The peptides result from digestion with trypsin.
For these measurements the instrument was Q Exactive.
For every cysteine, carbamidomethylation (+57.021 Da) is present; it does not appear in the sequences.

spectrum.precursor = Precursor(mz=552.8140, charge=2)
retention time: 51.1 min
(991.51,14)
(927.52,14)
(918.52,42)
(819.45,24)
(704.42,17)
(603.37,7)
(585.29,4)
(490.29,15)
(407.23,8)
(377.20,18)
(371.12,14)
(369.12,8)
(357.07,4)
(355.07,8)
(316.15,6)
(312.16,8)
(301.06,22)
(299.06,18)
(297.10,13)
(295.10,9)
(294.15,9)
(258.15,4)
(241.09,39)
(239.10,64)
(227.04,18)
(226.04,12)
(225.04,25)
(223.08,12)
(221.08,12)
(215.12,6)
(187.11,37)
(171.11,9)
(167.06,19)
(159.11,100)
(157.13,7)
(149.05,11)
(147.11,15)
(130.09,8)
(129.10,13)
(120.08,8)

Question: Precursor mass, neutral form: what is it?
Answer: Taking the proton mass 1.00728 off the m/z and then multiplying by 2 gives 1103.613 Da.

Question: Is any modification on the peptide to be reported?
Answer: Modifications to report: none.

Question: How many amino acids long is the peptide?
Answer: 10 residues.

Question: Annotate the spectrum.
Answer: 159.11 a2; 918.52 y8; 187.11 b2; 819.45 y7; 377.20 y3; 704.42 y6; 490.29 y4; 147.11 y1; 129.10 y1-H2O; 130.09 y1-NH3; 603.37 y5; 316.15 int. VDT; 258.15 y2-H2O

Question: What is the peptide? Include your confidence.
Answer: SVVDTILTEK, 99%